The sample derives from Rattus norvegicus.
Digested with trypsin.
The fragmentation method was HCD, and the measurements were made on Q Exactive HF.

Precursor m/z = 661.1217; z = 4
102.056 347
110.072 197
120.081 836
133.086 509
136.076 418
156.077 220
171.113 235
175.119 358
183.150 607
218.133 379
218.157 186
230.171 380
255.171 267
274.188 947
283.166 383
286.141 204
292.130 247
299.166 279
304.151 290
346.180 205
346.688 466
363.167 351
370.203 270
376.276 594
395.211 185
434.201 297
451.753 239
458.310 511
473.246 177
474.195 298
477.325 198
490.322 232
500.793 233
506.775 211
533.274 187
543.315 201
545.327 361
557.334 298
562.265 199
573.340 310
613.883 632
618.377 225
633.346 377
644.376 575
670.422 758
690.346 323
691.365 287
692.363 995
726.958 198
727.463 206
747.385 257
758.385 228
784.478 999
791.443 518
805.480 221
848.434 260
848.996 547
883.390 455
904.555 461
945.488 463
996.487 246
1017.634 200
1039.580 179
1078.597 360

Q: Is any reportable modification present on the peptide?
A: Yes, it bears a TMT 6/10/11-plex tag on the N-terminus.

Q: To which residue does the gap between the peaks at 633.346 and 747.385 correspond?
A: A gap of 114.039 fits asparagine (N), residue mass 114.043.

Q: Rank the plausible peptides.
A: [TMT6plex]-ALFARPDLLLLDEPTNMLDVR
Conf.: almost certain, 99%
Other contenders: none in contention

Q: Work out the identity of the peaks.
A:
* 102.056 = Imm-E
* 120.081 = Imm-F
* 175.119 = y1
* 230.171 = whole tag
* 274.188 = y2
* 473.246 = y8(2+)
* 500.793 = b7(2+)
* 557.334 = b8(2+)
* 613.883 = b9(2+)
* 633.346 = y5
* 670.422 = b10(2+)
* 726.958 = b11(2+)
* 727.463 = b11(2+) M+1
* 747.385 = y6
* 784.478 = b12(2+)
* 848.434 = y7
* 848.996 = b13(2+)
* 945.488 = y8

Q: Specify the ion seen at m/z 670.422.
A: m/z 670.422 represents b10(2+), namely the first 10 residues (ALFARPDLLL), charge 2+.